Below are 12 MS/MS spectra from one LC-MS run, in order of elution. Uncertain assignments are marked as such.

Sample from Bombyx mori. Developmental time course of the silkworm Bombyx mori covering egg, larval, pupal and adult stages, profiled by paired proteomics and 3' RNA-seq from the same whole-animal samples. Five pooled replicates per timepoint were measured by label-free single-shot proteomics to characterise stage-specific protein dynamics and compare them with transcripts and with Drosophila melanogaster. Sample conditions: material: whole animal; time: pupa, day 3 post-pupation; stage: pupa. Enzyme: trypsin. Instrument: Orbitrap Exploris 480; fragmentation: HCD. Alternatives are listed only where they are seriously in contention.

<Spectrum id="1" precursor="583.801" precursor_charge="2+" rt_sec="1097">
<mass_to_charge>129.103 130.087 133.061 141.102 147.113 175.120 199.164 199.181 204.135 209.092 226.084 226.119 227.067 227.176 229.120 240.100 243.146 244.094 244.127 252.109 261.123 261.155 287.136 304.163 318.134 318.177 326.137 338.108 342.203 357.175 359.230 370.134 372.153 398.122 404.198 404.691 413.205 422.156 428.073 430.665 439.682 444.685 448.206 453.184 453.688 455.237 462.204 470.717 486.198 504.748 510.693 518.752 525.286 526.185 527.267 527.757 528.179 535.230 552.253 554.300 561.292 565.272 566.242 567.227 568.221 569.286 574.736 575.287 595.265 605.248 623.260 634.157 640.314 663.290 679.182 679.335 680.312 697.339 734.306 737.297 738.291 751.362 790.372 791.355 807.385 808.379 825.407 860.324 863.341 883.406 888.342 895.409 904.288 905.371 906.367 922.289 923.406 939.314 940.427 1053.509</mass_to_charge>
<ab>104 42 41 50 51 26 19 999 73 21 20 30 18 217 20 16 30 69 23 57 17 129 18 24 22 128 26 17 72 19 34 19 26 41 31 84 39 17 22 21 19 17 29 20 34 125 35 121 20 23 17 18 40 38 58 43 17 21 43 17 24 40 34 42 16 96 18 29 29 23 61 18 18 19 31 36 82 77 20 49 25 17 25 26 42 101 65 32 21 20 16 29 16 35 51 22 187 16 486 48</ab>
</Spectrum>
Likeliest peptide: LIDQQNH(+57.02)NK - more likely than not, 75%
Annotation: 129.103 y1-H2O, 130.087 y1-NH3, 147.113 y1, 199.181 a2, 227.176 b2, 229.120 int(ID), 243.146 y2-H2O, 244.094 int(DQ), 244.127 y2-NH3, 261.155 y2, 342.203 b3, 357.175 int(IDQ), 372.153 int(DQQ), 404.691 y6-NH3^2, 413.205 y6^2, 455.237 y3, 462.204 y7-NH3^2, 470.717 y7^2, 486.198 int(DQQN), 552.253 y4-NH3, 569.286 y4, 575.287 precursor-NH3^2, 680.312 y5-NH3, 697.339 y5, 808.379 y6-NH3, 923.406 y7-NH3, 940.427 y7, 1053.509 y8

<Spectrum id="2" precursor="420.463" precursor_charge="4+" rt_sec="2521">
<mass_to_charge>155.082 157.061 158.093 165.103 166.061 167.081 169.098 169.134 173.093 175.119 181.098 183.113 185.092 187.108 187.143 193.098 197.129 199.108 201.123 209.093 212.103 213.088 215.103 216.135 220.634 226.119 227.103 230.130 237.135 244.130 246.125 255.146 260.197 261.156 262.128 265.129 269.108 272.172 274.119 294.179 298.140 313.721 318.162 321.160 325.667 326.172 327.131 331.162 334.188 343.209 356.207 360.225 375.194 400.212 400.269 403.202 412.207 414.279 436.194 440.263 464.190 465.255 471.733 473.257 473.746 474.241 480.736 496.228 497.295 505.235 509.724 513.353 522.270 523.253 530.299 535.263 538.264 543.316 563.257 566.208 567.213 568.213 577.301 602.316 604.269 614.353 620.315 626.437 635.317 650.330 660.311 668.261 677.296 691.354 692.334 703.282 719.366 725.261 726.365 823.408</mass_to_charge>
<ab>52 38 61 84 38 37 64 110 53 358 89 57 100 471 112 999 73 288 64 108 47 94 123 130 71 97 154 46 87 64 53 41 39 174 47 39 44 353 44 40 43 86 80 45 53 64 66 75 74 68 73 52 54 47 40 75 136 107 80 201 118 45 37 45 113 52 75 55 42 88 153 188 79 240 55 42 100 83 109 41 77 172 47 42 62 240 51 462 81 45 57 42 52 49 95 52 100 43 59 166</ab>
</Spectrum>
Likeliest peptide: LGSKDPVHPNDHVNK with a sodium ion in place of a proton (+21.982 Da) (unlocalised) - about even, 40%
Annotation: 244.130 y2-NH3, 261.156 y2, 262.128 b5^2, 360.225 y3, 403.202 y7-H2O^2, 412.207 y7^2, 471.733 y8-H2O^2, 480.736 y8^2, 505.235 b5-H2O, 523.253 b5, 660.311 b12^2, 719.366 b7, 823.408 y7

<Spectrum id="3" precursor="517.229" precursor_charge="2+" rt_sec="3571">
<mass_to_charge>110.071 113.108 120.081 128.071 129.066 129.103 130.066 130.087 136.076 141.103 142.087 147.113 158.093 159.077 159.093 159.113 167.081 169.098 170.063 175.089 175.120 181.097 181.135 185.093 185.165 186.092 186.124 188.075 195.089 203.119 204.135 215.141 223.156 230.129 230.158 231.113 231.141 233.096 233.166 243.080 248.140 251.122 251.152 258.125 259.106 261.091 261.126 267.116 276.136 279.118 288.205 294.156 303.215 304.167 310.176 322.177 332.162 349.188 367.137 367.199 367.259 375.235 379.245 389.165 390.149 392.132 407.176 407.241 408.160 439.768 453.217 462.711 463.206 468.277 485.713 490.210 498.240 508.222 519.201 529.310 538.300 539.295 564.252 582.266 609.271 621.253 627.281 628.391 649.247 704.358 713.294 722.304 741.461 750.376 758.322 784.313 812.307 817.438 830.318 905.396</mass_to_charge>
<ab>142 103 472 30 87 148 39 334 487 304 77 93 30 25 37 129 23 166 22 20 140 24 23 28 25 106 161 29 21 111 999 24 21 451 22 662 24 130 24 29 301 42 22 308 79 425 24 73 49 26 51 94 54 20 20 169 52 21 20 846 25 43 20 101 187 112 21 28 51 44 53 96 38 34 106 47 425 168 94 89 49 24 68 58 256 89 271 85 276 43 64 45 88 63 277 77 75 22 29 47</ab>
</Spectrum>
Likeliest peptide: QFMEMYK(+57.02) - more likely than not, 70%
Annotation: 120.081 F immonium, 136.076 Y immonium, 186.124 y1-H2O, 204.135 y1, 233.096 int(ME-CO), 243.080 int(ME-H2O), 248.140 a2, 251.122 int(FM-CO), 258.125 b2-H2O, 259.106 b2-NH3, 261.091 int(ME), 276.136 b2, 279.118 int(FM), 349.188 y2-H2O, 367.199 y2, 389.165 b3-H2O, 390.149 b3-NH3, 392.132 int(MEM), 407.176 b3, 408.160 int(FME), 498.240 y3, 508.222 precursor-H2O^2, 609.271 y4-H2O, 627.281 y4, 649.247 b5-H2O, 758.322 y5, 812.307 b6-H2O, 830.318 b6, 905.396 y6

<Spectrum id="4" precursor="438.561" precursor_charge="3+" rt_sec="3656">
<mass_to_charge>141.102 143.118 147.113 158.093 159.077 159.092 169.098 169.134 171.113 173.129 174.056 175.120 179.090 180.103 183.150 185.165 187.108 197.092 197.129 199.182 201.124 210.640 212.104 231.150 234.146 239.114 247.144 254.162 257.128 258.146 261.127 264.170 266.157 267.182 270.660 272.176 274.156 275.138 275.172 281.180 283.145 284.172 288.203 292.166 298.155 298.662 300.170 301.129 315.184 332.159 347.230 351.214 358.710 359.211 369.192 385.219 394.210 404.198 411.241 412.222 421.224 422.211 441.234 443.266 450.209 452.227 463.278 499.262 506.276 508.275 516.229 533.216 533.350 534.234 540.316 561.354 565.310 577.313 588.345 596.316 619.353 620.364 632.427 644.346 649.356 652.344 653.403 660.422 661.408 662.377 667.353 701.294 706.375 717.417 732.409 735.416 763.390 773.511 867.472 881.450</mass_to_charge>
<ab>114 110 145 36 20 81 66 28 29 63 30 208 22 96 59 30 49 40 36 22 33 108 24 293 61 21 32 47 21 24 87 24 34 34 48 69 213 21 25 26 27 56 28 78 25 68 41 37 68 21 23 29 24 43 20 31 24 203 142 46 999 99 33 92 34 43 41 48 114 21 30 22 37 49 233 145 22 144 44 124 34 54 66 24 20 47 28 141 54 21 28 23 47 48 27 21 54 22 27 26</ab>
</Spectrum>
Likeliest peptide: IM(+15.99)WSLAPNTHK - highly likely, 85%
Molecular formula: C59H92N16O16S; Source protein: Transmembrane trafficking protein (Q1HQA9); Organism: Bombyx mori; Residues the ladder does not order: I1-M2
Annotation: 147.113 y1, 159.092 W immonium, 197.129 b2-CH4SO, 261.127 b2, 284.172 y2, 298.662 y5^2, 385.219 y3, 499.262 y4, 516.229 b4-H2O, 534.234 b4, 596.316 y5, 667.353 y6, 867.472 y8

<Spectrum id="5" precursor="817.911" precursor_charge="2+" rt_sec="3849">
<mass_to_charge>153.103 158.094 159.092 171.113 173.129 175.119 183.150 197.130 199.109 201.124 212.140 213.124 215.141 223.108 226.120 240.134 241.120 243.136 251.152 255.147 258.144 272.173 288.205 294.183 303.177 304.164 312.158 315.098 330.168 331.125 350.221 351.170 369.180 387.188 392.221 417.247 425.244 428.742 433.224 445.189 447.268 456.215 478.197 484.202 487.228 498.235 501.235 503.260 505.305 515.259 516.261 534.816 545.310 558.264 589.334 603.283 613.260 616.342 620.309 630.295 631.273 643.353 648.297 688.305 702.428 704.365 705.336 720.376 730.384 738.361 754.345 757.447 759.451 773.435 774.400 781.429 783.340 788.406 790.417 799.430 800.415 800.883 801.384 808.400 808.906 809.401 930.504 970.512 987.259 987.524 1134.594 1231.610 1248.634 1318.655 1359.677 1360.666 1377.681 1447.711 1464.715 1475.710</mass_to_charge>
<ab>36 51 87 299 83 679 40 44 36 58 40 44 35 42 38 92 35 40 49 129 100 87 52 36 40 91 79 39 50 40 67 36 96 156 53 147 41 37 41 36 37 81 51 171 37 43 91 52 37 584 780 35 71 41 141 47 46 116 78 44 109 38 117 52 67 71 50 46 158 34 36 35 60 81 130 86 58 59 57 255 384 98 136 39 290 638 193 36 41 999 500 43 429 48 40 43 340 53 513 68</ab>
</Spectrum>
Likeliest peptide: (+42.01)-KSENFGLSNAQLER - highly likely, 90%
Molecular formula: C69H111N21O25; Source protein: Troponin T (692913, A0A8R2C620); Organism: Bombyx mori; Residues the ladder does not order: L7-S8
Annotation: 158.094 y1-NH3, 171.113 b1, 173.129 int(LS-CO), 175.119 y1, 201.124 int(LS), 215.141 int(LE-CO), 240.134 b2-H2O, 241.120 b2-NH3, 243.136 int(LE), 258.144 b2, 304.164 y2, 331.125 int(SEN), 369.180 b3-H2O, 387.188 b3, 417.247 y3, 478.197 int(SENF), 484.202 b4-NH3, 501.235 b4, 545.310 y4, 616.342 y5, 620.309 a5, 630.295 b5-H2O, 631.273 b5-NH3, 648.297 b5, 730.384 y6, 801.384 b7-NH3, 808.906 precursor-H2O^2, 809.401 precursor-NH3^2, 930.504 y8, 987.524 y9, 1134.594 y10, 1231.610 y11-NH3, 1248.634 y11, 1359.677 y12-H2O, 1360.666 y12-NH3, 1377.681 y12, 1464.715 y13

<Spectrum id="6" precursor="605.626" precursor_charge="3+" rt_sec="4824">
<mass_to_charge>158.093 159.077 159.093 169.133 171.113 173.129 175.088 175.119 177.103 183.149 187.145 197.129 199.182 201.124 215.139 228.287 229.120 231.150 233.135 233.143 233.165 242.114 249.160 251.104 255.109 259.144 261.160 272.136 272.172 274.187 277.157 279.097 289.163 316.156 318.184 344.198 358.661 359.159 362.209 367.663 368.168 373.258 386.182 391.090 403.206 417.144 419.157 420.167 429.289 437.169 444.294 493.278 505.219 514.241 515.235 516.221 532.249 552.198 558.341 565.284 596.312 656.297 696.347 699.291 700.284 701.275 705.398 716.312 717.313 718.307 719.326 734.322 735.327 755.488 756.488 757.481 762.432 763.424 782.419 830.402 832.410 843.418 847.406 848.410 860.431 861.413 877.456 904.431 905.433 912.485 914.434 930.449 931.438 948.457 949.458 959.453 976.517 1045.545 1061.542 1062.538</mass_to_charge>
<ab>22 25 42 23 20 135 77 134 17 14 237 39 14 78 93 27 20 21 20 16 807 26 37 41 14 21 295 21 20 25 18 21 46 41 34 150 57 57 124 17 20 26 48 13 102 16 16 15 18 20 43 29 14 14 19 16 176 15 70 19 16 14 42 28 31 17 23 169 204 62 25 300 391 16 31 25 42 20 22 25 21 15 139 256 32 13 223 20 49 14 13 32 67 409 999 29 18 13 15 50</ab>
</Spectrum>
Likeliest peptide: TVDYSADSVN(+0.98)GFNAVVR - highly likely, 90%
Molecular formula: C78H119N21O29; Source protein: Putative cuticle protein (BmorCPR70, C0H6R2); Organism: Bombyx mori; Residues the ladder does not order: T1-V2, Y4-S8
Annotation: 158.093 y1-NH3, 173.129 a2, 175.119 y1, 201.124 b2, 274.187 y2, 316.156 b3, 373.258 y3, 444.294 y4, 558.341 y5, 705.398 y6, 762.432 y7, 848.410 y16-H2O^2, 860.431 y8-NH3, 877.456 y8, 976.517 y9, 1045.545 y10-H2O

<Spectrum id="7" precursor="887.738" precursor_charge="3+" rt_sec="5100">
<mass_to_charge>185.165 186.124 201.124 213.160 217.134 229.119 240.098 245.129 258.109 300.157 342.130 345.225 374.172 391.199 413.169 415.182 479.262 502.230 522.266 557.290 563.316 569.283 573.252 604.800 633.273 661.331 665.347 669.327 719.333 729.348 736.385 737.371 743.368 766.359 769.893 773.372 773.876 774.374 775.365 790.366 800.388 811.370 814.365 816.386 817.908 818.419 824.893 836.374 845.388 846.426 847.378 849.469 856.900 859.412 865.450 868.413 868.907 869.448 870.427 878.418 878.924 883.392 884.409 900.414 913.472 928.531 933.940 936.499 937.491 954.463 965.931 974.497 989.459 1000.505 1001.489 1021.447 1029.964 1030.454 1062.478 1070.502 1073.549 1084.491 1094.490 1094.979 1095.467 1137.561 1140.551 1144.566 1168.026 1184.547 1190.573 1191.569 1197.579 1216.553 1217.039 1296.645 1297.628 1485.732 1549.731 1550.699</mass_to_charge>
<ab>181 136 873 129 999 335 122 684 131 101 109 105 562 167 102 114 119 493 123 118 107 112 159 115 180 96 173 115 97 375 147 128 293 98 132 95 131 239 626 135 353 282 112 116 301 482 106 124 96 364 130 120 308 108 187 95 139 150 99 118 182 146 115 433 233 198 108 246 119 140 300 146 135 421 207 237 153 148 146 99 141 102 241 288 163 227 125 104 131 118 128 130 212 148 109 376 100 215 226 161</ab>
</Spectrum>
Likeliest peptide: DIPFEQMSYPDEAHSLAGVNM(+15.99)HR selected as M+1 - highly likely, 95%; else DIPFEQMSYPDEAHSLAGVNMH(+15.99)R selected as M+1 - less likely, 5%
Localization is not certain.
Molecular formula: C114H170N32O38S2; Source protein: Venom dipeptidyl peptidase 4 (100270778, A0A8R2R648); Organism: Bombyx mori; Residues the ladder does not order: D1-I2, P10-D11, G18-V19, N20-R23
Annotation, assuming the first: 201.124 a2, 229.119 b2, 342.130 int(PDE), 374.172 int(PFE), 413.169 int(PDEA), 502.230 int(PFEQ), 569.283 y10^2, 573.252 y4, 604.800 y11^2, 633.273 int(PFEQM), 665.347 y6-CH4SO, 669.327 y12^2, 729.348 y6, 736.385 y7-CH4SO, 743.368 y14-CH4SO^2, 766.359 y14-H2O^2, 775.365 y14^2, 800.388 y7, 811.370 y21^3, 824.893 y15-CH4SO^2, 849.469 y8-CH4SO, 856.900 y15^2, 868.413 y16-CH4SO^2, 868.907 y16-CH4SO^2 13C, 900.414 y16^2, 913.472 y8, 933.940 y17-CH4SO^2, 936.499 y9-CH4SO, 965.931 y17^2, 1000.505 y9, 1021.447 y18-NH3^2, 1029.964 y18^2, 1094.490 y19^2, 1137.561 y10, 1168.026 y20^2, 1184.547 y21-CH4SO^2, 1190.573 y11-H2O, 1191.569 y11-NH3, 1216.553 y21^2, 1485.732 y14-CH4SO, 1549.731 y14

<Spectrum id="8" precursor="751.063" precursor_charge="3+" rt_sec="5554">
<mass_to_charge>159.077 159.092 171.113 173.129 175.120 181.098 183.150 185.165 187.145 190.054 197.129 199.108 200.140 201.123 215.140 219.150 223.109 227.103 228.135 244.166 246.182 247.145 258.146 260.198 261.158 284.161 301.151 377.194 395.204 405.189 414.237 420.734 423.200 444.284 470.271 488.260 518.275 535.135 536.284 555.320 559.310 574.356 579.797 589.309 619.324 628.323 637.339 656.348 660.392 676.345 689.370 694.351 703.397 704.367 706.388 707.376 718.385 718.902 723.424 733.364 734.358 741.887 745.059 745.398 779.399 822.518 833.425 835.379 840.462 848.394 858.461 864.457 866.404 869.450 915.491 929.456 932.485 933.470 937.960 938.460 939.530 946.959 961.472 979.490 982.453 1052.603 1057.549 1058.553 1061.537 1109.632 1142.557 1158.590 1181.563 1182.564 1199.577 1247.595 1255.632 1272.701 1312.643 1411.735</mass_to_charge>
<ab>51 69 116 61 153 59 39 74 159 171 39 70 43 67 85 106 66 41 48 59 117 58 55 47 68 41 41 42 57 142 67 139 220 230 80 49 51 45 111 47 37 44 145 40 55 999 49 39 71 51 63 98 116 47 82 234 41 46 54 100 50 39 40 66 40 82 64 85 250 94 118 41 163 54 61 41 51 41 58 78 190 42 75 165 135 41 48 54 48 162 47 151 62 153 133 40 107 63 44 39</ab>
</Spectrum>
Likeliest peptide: (+42.01)-VGSHITGGDLYGIVHENTLVK - highly likely, 85%
Molecular formula: C100H159N27O32; Source protein: H(+)-transporting two-sector ATPase (100037424, A1E9B3); Organism: Bombyx mori; Residues the ladder does not order: V1-G2, S3-H4, G8-D9, N17-T18, V20-K21
Annotation: 159.077 int(TG), 171.113 a2, 181.098 b2-H2O, 187.145 int(IT-CO), 197.129 int(IT-H2O), 199.108 b2, 215.140 int(IT), 246.182 y2, 258.146 a3, 395.204 a4, 405.189 b4-H2O, 420.734 y7^2, 423.200 b4, 470.271 y8^2, 518.275 b5-H2O, 536.284 b5, 555.320 y10^2, 574.356 y5, 619.324 b6-H2O, 637.339 b6, 676.345 b7-H2O, 694.351 b7, 703.397 y6, 733.364 b8-H2O, 745.059 precursor-H2O^3, 745.398 precursor-NH3^3, 840.462 y7, 848.394 b9-H2O, 858.461 y16^2, 866.404 b9, 937.960 b18-H2O^2, 938.460 b18-NH3^2, 939.530 y8, 946.959 b18^2, 961.472 b10-H2O, 979.490 b10, 1052.603 y9, 1109.632 y10, 1142.557 b11, 1181.563 b12-H2O, 1199.577 b12, 1272.701 y11, 1312.643 b13, 1411.735 b14

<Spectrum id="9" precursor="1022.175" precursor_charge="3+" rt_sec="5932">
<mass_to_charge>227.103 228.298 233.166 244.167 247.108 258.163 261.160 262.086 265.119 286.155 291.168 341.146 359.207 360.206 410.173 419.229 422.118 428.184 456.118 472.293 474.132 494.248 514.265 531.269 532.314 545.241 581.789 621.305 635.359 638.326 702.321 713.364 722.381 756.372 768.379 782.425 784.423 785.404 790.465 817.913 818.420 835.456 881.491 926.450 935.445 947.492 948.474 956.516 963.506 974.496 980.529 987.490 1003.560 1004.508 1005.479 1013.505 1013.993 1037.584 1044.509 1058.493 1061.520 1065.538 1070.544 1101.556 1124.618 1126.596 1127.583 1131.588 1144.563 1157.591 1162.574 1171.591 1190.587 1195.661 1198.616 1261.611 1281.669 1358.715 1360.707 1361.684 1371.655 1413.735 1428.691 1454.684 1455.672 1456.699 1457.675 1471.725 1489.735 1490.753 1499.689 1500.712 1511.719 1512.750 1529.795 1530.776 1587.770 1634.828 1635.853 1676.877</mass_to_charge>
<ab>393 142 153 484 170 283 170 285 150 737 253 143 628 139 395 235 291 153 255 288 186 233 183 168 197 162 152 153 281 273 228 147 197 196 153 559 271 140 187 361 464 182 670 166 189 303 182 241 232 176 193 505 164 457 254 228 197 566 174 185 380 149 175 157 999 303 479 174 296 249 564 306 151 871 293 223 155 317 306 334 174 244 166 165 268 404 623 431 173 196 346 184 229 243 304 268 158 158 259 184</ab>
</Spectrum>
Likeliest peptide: K(+57.02)YHLNAYNTPEFGNYASGVVFYLPSR - about even, 45%; else KYH(+57.02)LNAYNTPEFGNYASGVVFYLPSR - less likely, 20%; else (+57.02)-KYHLNAYNTPEFGNYASGVVFYLPSR - less likely, 5%
Localization is not certain.
Annotation, assuming the first: 291.168 b4-H2O^2, 359.207 y3, 472.293 y4, 531.269 b8^2, 545.241 int(PEFGN), 581.789 b9^2, 621.305 b10-H2O^2, 635.359 y5, 713.364 b5, 756.372 y14-H2O^2, 768.379 b12^2, 782.425 y6, 784.423 b6, 881.491 y7, 926.450 b15-H2O^2, 935.445 b15^2, 947.492 b7, 1005.479 b17-H2O^2, 1037.584 y9, 1044.509 b8-NH3, 1061.520 b8, 1124.618 y10, 1144.563 b9-H2O, 1162.574 b9, 1195.661 y11, 1358.715 y12, 1371.655 b11-NH3, 1512.750 y14-NH3, 1529.795 y14, 1676.877 y15

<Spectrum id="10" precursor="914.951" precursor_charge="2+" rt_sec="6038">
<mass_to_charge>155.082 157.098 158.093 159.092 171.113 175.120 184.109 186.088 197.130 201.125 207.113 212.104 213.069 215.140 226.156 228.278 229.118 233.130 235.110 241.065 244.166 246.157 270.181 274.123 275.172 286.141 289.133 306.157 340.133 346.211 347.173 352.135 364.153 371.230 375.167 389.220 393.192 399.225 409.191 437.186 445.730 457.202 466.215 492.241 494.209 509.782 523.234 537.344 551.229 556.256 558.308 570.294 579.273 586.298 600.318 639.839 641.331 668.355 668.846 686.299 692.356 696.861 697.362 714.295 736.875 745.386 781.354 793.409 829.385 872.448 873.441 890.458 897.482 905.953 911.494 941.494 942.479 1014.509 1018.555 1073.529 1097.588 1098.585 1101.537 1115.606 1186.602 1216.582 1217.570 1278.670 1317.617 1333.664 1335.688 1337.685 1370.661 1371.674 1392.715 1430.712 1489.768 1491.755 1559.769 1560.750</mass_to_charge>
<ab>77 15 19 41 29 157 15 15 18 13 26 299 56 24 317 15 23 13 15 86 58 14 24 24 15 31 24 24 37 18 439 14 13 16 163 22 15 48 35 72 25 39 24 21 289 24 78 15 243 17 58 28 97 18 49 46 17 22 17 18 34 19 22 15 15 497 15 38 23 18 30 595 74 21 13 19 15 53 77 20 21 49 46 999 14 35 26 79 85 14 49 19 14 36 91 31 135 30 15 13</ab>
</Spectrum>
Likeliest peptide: C(+39.99)PVPGGYPKPTISWMR - more likely than not, 75%
Annotation: 155.082 int(PG), 158.093 y1-NH3, 159.092 W immonium, 175.120 y1, 197.130 int(PV), 201.125 int(IS), 212.104 int(PGG), 213.069 a2, 215.140 int(TI), 226.156 int(PK), 241.065 b2, 289.133 y2-NH3, 306.157 y2, 340.133 b3, 375.167 int(PGGY), 389.220 int(YPK), 399.225 int(PTIS), 409.191 a4, 437.186 b4, 466.215 a5, 492.241 y3, 494.209 b5, 509.782 y8^2, 523.234 a6, 537.344 int(PKPTI), 551.229 b6, 558.308 y9^2, 579.273 y4, 600.318 int(PGGYPK), 639.839 y10^2, 668.355 y11^2, 686.299 a7, 692.356 y5, 696.861 y12^2, 697.362 y12^2 13C, 714.295 b7, 736.875 y13-NH3^2, 745.386 y13^2, 793.409 y6, 872.448 y7-H2O, 890.458 y7, 905.953 precursor-H2O^2, 1018.555 y8, 1097.588 y9-H2O, 1098.585 y9-NH3, 1115.606 y9, 1278.670 y10, 1335.688 y11, 1392.715 y12, 1489.768 y13

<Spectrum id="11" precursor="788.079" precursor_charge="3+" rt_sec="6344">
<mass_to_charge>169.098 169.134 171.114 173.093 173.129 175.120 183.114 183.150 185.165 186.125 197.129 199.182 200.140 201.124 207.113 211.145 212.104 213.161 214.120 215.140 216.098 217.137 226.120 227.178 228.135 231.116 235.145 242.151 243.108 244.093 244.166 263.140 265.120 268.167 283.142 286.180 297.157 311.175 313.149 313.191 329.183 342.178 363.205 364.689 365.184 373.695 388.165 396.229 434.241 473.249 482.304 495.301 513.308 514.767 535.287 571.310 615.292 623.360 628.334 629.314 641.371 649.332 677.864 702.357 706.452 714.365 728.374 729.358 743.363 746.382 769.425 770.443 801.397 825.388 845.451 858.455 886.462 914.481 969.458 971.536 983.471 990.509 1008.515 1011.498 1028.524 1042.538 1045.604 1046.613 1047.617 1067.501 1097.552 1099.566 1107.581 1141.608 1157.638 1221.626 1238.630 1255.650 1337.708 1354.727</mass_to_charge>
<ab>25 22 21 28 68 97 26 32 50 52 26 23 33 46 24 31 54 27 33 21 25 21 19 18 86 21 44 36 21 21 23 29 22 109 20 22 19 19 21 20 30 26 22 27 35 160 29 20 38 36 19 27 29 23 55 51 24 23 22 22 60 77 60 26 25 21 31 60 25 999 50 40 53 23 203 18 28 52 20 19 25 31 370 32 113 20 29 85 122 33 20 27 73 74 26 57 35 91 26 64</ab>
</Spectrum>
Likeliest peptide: VGVGSLQC(+57.02)LNLNVYVPNTATSR - almost certain, 99%
Molecular formula: C101H168N30O33S; Residues the ladder does not order: V1-G4, S5-L6, T20-S21
Annotation: 169.134 int(VP-CO), 173.093 int(TA), 173.129 int(SL-CO), 175.120 y1, 183.114 int(SL-H2O), 186.125 int(NV-CO), 197.129 int(VP), 200.140 int(LN-CO), 201.124 int(SL), 212.104 int(PN), 214.120 int(NV), 216.098 int(NT), 228.135 int(LN), 235.145 int(VY-CO), 242.151 int(LQ), 263.140 int(VY), 311.175 int(VPN), 313.191 b4, 329.183 int(SLQ), 342.178 int(NLN), 363.205 y3, 364.689 y7-H2O^2, 365.184 y7-NH3^2, 373.695 y7^2, 388.165 int(C(+57.02)LN), 434.241 y4, 495.301 b6-H2O, 513.308 b6, 535.287 y5, 623.360 b7-H2O, 641.371 b7, 649.332 y6, 728.374 y7-H2O, 729.358 y7-NH3, 746.382 y7, 801.397 b8, 845.451 y8, 914.481 b9, 990.509 y9-H2O, 1008.515 y9, 1011.498 b10-NH3, 1028.524 b10, 1107.581 y10, 1141.608 b11, 1221.626 y11, 1238.630 b12-NH3, 1255.650 b12, 1337.708 b13-NH3, 1354.727 b13

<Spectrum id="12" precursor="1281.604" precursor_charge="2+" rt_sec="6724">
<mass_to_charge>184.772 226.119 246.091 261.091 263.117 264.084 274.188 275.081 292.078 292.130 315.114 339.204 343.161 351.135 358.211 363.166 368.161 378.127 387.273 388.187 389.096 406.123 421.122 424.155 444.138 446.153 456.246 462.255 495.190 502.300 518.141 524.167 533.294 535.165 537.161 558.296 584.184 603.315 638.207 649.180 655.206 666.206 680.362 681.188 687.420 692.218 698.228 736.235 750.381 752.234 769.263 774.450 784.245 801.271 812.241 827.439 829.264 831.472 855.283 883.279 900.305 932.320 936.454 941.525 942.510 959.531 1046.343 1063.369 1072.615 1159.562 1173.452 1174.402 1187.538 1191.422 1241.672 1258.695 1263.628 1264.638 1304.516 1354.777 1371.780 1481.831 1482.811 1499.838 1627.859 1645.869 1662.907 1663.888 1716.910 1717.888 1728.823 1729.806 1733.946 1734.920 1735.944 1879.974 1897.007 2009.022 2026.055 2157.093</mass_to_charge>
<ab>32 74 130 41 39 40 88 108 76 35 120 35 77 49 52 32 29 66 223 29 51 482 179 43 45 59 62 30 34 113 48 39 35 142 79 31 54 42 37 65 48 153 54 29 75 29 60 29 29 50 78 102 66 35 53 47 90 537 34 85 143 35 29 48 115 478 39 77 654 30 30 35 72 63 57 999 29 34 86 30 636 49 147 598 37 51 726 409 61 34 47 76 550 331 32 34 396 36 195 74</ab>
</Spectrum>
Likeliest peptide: MNC(+57.02)MEYAYQLWLQGSK(+57.02)DIVR - highly likely, 90%
Molecular formula: C112H172N30O33S3; Residues the ladder does not order: M1-N2, V19-R20
Annotation: 246.091 b2, 261.091 int(ME), 264.084 int(C(+57.02)M-CO), 274.188 y2, 275.081 int(NC(+57.02)), 292.078 int(C(+57.02)M), 292.130 int(YQ), 363.166 int(AYQ), 378.127 a3, 387.273 y3, 388.187 int(SK(+57.02)D), 389.096 b3-NH3, 406.123 b3, 421.122 int(C(+57.02)ME), 424.155 int(MEY), 495.190 int(MEYA), 502.300 y4, 535.165 int(NC(+57.02)ME), 537.161 b4, 584.184 int(C(+57.02)MEY), 649.180 b5-NH3, 666.206 b5, 687.420 y5, 774.450 y6, 801.271 a6, 812.241 b6-NH3, 829.264 b6, 831.472 y7, 883.279 b7-NH3, 900.305 b7, 941.525 y8-H2O, 942.510 y8-NH3, 959.531 y8, 1046.343 b8-NH3, 1063.369 b8, 1072.615 y9, 1174.402 b9-NH3, 1191.422 b9, 1241.672 y10-NH3, 1258.695 y10, 1304.516 b10, 1371.780 y11, 1481.831 y12-H2O, 1482.811 y12-NH3, 1499.838 y12, 1645.869 y13-NH3, 1662.907 y13, 1716.910 y14-NH3, 1733.946 y14, 1879.974 y15-NH3, 1897.007 y15, 2009.022 y16-NH3, 2026.055 y16, 2157.093 y17